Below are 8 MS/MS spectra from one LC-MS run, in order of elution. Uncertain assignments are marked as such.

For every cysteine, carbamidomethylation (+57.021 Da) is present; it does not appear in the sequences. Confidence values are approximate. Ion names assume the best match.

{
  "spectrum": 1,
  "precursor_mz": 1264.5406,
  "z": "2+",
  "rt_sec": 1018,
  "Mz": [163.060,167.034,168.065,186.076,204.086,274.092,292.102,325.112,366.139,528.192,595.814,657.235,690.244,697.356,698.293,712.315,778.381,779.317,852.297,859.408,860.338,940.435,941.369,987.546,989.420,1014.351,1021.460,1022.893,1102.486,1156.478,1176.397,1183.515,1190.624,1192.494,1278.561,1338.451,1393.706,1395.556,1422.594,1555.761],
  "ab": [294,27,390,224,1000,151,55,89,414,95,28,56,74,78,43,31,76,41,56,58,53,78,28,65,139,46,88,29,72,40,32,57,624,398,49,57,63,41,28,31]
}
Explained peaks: nothing assigned
Possible peptides: no confident match

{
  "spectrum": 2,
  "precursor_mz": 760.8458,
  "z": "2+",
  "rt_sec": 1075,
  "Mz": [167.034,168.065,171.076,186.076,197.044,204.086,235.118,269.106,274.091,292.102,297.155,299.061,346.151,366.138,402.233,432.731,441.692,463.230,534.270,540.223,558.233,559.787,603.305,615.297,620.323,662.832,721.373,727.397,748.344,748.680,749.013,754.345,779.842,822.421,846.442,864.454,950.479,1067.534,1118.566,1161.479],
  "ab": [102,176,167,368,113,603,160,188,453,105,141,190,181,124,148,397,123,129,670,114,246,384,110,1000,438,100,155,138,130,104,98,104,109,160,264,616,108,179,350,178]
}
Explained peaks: 402.23 [y4]; 727.40 [y7 +PEV]; 235.12 [b2 +HP]; 463.23 [b4 +EV]; 346.15 [b3-H2O]; 168.07 [HexNAc-2H2O]; 186.08 [HexNAc-H2O]; 204.09 [HexNAc]; 274.09 [NeuAc-H2O]; 292.10 [NeuAc]; 366.14 [HexHexNAc]; 432.73 [Y0(2+)]; 534.27 [Y1(2+)]; 864.45 [Y0]; 1067.53 [Y1]
Possible peptides:
1) HPEVPS[+656.2276]AK (90%)
Formula: C63H101N13O30
Precursor mass error: -0.4 ppm
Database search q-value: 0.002

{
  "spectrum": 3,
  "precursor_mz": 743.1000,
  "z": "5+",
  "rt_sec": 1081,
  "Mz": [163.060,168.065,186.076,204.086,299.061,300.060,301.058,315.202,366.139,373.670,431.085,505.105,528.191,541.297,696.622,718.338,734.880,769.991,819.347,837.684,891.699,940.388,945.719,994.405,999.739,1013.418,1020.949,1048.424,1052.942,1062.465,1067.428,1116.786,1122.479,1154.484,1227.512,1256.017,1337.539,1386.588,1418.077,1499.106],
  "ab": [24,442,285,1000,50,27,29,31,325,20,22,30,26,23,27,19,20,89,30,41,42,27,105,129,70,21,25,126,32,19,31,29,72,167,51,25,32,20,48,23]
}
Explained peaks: nothing assigned
Possible peptides: unidentified

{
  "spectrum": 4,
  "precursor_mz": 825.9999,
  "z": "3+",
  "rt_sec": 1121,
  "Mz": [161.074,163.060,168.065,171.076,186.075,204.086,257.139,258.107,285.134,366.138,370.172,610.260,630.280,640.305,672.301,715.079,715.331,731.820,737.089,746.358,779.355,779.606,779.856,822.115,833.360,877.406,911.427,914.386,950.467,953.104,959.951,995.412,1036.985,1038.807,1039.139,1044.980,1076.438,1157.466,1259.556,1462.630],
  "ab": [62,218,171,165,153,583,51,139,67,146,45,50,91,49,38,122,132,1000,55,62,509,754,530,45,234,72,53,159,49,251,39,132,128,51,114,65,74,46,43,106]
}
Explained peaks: 746.36 [y7]; 285.13 [b2 +HF]; 257.14 [a2]; 168.07 [HexNAc-2H2O]; 186.08 [HexNAc-H2O]; 204.09 [HexNAc]; 366.14 [HexHexNAc]; 630.28 [Y0(2+)]; 731.82 [Y1(2+)]; 833.36 [Y2(2+)]; 914.39 [Y3(2+)]; 995.41 [Y4(2+)]; 1076.44 [Y5(2+)]; 1259.56 [Y0]; 1462.63 [Y1]
Possible peptides:
1) HFN[+1216.4229]DSGACVPR (90%)
Formula: C98H154N20O52S
Precursor mass error: +1.5 ppm
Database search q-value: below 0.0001

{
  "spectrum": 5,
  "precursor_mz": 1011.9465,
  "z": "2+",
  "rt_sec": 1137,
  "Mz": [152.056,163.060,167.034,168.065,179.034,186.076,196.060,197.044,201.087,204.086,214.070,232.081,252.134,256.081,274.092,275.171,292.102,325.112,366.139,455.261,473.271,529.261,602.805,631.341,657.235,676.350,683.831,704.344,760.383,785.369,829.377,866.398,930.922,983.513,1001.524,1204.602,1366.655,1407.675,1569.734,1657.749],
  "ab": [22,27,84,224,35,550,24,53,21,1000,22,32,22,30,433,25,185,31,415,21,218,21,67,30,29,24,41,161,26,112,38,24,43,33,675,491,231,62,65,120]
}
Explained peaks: 275.17 [y3 +AGK]; 473.27 [y5 +PT]; 631.34 [y7 +GT]; 760.38 [y8 +E]; 529.26 [b6]; 455.26 [y5-H2O]; 168.07 [HexNAc-2H2O]; 186.08 [HexNAc-H2O]; 204.09 [HexNAc]; 274.09 [NeuAc-H2O]; 292.10 [NeuAc]; 366.14 [HexHexNAc]; 602.81 [Y1(2+)]; 657.24 [HexHexNAcNeuAc]; 1001.52 [Y0]; 1204.60 [Y1]; 201.09 [internal-AE]
Possible peptides:
1) GLAEGTPTAGK and O-linked sugar of composition HexNAc2Hex2NeuAc1 (+1021.360 Da), position not fixed by the fragments (90%)

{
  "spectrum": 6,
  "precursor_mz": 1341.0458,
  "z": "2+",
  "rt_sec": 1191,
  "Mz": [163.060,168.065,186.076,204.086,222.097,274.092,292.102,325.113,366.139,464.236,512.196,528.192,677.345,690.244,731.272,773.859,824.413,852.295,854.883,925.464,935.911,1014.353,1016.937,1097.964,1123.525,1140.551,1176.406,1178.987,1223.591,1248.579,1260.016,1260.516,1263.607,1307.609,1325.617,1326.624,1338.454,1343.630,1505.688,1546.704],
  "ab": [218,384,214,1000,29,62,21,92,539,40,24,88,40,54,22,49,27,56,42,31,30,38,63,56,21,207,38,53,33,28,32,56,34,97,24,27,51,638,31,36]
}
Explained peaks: 464.24 [y4]; 677.35 [y6 +NV]; 824.41 [y7 +F]; 925.46 [y8 +T]; 168.07 [HexNAc-2H2O]; 186.08 [HexNAc-H2O]; 204.09 [HexNAc]; 366.14 [HexHexNAc]; 528.19 [Hex2HexNAc]; 773.86 [Y2(2+)]; 854.88 [Y3(2+)]; 935.91 [Y4(2+)]; 1016.94 [Y5(2+)]; 1140.55 [Y0]; 1343.63 [Y1]; 1546.70 [Y2]
Possible peptides:
1) NTTFNVESTK with an N-glycan of about 1541 Da, composition not settled (90%)

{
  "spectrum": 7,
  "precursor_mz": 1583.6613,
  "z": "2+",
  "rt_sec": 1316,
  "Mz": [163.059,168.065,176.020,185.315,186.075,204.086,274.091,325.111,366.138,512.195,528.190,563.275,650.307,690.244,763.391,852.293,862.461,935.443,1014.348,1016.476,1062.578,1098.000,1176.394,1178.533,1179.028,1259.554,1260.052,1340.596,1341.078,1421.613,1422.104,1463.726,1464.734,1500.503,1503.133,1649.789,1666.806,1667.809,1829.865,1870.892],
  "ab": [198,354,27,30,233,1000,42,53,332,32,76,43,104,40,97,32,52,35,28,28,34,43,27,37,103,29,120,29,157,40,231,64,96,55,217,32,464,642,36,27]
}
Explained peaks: 563.28 [y5]; 650.31 [y6 +S]; 763.39 [y7 +L]; 862.46 [y8 +V]; 1062.58 [y10 +SL]; 168.07 [HexNAc-2H2O]; 186.08 [HexNAc-H2O]; 204.09 [HexNAc]; 366.14 [HexHexNAc]; 528.19 [Hex2HexNAc]; 935.44 [Y2(2+)]; 1016.48 [Y3(2+)]; 1178.53 [Y5(2+)]; 1463.73 [Y0]; 1666.81 [Y1]; 1464.73 [Y0 M+1]; 1667.81 [Y1 M+1]
Possible peptides:
1) SENASLVLSSSNQK with an N-glycan of about 1703 Da, composition not settled (90%)

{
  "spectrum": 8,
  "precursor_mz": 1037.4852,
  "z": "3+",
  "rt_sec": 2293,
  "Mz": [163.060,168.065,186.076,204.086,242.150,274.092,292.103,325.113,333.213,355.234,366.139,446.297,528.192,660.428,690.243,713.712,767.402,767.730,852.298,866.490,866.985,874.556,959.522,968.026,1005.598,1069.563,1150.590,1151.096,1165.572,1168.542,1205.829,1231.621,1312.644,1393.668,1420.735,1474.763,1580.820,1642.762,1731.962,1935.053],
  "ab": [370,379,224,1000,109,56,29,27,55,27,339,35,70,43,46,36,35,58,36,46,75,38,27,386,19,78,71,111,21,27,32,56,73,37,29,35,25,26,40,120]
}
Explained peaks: 333.21 [y3 +SVK]; 446.30 [y4 +L]; 660.43 [y6 +TL]; 874.56 [y8 +TL]; 1005.60 [y9 +M]; 242.15 [b2 +LQ]; 355.23 [b3 +L]; 168.07 [HexNAc-2H2O]; 186.08 [HexNAc-H2O]; 204.09 [HexNAc]; 366.14 [HexHexNAc]; 528.19 [Hex2HexNAc]; 767.40 [Y3(3+)]; 866.49 [Y0(2+)]; 968.03 [Y1(2+)]; 1069.56 [Y2(2+)]; 1150.59 [Y3(2+)]; 1231.62 [Y4(2+)]; 1312.64 [Y5(2+)]; 1731.96 [Y0]; 1935.05 [Y1]; 767.73 [Y3(3+) M+1]; 866.99 [Y0(2+) M+1]; 1151.10 [Y3(2+) M+1]
Possible peptides:
1) LQLSNGNMTLTLLSVK, glycosylated (about 1378 Da of glycan, composition uncertain) (90%)

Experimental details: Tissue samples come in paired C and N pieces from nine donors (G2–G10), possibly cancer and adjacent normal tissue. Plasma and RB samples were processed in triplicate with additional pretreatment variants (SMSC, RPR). Protein digestion was performed with trypsin. Fragmentation was carried out by HCD.